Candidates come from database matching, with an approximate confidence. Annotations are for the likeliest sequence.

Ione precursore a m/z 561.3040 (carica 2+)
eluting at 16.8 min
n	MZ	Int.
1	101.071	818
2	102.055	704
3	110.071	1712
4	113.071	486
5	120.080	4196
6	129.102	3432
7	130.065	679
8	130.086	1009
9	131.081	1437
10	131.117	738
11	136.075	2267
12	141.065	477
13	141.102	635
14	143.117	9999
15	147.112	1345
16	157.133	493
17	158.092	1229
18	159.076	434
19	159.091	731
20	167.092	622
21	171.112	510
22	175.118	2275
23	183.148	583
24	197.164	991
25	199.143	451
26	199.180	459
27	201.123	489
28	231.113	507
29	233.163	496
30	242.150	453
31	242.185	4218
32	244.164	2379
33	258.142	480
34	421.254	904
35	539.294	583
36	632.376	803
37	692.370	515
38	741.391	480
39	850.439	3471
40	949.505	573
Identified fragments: 147.11 [y_1], 632.38 [y_5], 850.44 [y_7], 159.08 [b_1], 129.10 [y_1-18], 130.09 [y_1-17], 258.14 [y_2-17], 131.08 [a_1], 244.16 [a_2], 101.07 [immonium Q], 120.08 [immonium F]
Possible identities:
1) (cam)-TIM(ox)APLFQK | 0.85
Modified residues: carbamidomethylation on the N-terminus and oxidation on M3 | Theoretical neutral mass: 1120.5951 Da | Intensity explained: 36% | Bonds covered: 4 of 8 | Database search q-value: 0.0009 | Precursor neutral mass: 1120.593 Da | Order not fixed by the main ion series: M3-A4, P5-Q8

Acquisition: Digestion protease: trypsin. Acquired on Q Exactive HF with HCD.